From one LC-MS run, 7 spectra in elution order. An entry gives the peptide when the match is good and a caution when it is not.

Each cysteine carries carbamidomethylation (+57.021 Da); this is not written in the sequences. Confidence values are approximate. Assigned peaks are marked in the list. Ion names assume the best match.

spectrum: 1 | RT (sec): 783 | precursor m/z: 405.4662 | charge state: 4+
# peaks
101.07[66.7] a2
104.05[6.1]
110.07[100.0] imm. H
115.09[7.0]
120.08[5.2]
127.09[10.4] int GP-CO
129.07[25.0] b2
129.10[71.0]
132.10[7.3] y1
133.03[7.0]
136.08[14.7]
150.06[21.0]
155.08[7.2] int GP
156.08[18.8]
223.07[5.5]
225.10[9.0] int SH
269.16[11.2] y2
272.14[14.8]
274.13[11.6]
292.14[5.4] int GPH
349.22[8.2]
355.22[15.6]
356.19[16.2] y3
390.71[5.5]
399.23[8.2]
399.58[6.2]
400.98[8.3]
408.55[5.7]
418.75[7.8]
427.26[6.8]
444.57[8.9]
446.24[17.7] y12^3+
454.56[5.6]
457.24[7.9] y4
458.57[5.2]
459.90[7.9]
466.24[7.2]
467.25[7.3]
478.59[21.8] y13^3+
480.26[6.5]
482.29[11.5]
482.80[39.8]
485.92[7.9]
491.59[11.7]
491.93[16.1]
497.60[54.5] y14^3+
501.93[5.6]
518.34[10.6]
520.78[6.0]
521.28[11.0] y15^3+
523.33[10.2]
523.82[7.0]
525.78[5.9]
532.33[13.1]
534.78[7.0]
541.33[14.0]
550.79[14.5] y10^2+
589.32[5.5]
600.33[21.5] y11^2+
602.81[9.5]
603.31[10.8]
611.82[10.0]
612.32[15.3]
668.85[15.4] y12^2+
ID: GAGPHVKRGSNTTSHL
Probability correct: 0.98
Share of listed intensity explained: 45% | Organism: Homo sapiens

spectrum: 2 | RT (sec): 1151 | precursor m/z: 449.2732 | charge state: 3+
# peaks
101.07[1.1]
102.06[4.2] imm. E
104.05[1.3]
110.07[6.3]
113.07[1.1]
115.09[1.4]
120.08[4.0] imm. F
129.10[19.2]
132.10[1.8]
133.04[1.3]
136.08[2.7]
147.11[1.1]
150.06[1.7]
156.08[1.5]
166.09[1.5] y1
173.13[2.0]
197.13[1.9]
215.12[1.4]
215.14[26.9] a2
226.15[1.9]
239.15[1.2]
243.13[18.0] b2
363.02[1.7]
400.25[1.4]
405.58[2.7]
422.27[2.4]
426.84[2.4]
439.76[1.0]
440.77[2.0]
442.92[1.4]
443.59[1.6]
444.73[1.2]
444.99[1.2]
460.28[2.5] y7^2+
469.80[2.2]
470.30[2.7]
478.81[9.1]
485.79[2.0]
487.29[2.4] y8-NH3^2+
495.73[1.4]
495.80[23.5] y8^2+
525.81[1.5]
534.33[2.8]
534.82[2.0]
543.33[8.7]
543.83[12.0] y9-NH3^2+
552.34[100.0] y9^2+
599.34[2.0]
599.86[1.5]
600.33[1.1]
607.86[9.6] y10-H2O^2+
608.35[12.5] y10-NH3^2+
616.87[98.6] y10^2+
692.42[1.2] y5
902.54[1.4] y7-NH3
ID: IEIAARKKRNF
Probability correct: 0.95
Share of listed intensity explained: 75% | Organism: Homo sapiens

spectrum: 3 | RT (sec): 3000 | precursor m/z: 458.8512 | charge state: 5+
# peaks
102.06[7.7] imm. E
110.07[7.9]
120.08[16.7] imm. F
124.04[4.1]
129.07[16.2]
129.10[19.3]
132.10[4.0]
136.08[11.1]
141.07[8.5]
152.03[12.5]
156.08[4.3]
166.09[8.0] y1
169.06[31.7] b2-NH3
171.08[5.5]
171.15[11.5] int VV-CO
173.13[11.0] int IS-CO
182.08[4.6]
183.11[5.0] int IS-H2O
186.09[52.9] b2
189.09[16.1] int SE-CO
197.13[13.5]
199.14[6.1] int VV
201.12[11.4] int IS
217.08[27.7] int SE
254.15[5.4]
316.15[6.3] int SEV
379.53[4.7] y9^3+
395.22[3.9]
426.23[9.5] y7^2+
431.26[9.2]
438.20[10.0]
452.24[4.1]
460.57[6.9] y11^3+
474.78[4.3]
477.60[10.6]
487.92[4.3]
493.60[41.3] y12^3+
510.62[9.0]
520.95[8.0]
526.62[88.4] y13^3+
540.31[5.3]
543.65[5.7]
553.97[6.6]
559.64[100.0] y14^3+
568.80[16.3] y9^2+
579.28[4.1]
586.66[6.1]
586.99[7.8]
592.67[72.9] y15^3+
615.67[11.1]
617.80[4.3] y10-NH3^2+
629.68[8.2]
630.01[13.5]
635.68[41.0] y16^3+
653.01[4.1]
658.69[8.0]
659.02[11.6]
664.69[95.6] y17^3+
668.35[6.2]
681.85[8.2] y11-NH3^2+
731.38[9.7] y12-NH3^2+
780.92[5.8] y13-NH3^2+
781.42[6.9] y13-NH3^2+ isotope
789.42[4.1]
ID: GQISEVVVVKDRETQRSRGF
Probability correct: 0.95
Share of listed intensity explained: 72% | Organism: Homo sapiens

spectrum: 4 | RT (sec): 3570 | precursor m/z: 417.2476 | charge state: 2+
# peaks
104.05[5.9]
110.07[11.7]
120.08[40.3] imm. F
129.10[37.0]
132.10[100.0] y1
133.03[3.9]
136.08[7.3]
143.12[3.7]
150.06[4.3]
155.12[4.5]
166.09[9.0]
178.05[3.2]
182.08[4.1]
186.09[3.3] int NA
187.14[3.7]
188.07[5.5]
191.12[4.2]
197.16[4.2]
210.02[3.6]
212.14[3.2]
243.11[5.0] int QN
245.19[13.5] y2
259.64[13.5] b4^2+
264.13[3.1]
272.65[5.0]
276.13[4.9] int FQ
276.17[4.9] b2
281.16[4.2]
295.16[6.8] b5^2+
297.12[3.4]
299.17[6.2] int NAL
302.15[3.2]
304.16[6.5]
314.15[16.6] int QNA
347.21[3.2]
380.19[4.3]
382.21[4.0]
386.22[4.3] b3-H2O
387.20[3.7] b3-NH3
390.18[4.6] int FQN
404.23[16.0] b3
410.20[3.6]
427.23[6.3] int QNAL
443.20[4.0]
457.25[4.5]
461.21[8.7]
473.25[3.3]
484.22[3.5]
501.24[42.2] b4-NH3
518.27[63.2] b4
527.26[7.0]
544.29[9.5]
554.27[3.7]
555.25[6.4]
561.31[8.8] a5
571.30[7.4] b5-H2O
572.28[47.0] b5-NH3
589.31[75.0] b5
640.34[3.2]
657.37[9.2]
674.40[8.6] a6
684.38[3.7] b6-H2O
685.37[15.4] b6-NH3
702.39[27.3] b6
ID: KFQNALL
Probability correct: 0.70
Could also be: KFGANAIL, probability 0.05; something unlisted, probability 0.25
The evidence is split between these peptides.

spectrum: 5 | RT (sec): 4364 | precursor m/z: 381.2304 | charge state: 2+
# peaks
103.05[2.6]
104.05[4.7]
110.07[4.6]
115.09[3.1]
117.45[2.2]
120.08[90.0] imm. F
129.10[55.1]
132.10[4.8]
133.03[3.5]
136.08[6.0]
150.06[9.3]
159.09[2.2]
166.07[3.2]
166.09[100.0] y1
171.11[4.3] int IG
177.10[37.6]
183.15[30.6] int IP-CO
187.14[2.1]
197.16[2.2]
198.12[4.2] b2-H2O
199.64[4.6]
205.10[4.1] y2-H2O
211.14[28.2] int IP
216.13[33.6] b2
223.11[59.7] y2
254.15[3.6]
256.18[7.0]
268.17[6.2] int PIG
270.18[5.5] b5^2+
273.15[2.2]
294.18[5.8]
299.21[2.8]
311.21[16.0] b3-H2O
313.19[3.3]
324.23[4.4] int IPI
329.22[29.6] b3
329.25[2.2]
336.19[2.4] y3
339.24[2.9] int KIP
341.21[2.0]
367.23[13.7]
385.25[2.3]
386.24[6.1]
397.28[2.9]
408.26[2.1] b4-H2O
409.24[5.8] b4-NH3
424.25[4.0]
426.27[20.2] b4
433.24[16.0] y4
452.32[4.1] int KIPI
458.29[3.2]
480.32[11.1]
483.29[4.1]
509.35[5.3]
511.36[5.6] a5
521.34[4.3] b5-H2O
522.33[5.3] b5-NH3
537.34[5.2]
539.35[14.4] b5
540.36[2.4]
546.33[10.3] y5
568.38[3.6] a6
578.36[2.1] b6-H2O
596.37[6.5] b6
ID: SKIPIGF
Probability correct: 0.85
Could also be: something unlisted, probability 0.15
Share of listed intensity explained: 69% | Organism: Homo sapiens

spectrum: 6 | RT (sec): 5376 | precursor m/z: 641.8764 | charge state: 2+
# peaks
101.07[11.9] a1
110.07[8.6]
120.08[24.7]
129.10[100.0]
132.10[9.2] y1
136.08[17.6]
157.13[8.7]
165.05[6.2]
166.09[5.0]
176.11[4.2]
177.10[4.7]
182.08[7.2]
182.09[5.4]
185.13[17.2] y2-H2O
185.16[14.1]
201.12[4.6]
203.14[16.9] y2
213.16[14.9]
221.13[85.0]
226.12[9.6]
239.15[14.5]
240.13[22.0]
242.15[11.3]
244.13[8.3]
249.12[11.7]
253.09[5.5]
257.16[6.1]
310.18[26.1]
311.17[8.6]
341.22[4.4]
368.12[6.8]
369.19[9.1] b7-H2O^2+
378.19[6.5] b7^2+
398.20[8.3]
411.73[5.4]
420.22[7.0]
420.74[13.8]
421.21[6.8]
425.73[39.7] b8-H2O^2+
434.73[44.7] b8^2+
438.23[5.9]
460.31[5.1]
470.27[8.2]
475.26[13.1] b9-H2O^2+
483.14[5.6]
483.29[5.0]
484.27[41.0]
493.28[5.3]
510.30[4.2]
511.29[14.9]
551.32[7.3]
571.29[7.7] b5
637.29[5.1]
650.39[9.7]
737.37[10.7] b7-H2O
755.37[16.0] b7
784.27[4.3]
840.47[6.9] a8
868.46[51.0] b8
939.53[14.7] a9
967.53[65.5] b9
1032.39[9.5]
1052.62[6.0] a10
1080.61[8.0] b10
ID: QRQASPSIVIAL
Probability correct: 0.98
Share of listed intensity explained: 36% | Organism: Homo sapiens

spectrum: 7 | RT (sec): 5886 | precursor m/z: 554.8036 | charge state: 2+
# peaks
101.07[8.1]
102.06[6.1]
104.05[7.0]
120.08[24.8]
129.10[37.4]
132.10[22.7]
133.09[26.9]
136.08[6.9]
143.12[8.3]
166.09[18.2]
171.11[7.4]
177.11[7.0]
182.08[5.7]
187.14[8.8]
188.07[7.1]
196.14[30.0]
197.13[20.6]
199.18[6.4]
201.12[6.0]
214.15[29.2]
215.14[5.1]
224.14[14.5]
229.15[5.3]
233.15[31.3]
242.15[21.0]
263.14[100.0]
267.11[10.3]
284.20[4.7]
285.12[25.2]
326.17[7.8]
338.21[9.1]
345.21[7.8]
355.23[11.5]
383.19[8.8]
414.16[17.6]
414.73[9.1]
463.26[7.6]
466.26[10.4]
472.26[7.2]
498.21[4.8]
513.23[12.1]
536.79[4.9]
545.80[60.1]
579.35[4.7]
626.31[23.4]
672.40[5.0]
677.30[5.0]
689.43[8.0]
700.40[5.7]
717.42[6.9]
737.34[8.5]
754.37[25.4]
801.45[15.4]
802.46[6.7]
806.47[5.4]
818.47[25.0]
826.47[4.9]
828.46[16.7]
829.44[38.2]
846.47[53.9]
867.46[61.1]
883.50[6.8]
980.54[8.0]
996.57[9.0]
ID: unknown

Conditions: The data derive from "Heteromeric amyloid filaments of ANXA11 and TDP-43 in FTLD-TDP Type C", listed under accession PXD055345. The sample was obtained from Homo sapiens. Sample details: material: prefrontal cortex, sarkosyl-insoluble filament extract; clinical group: FTLD-TDP type C; extract: sarkosyl-insoluble, chymotrypsin digest; fraction: 4. Digestion: chymotrypsin. Peptides were fragmented with HCD and the spectra were recorded on Q Exactive Plus.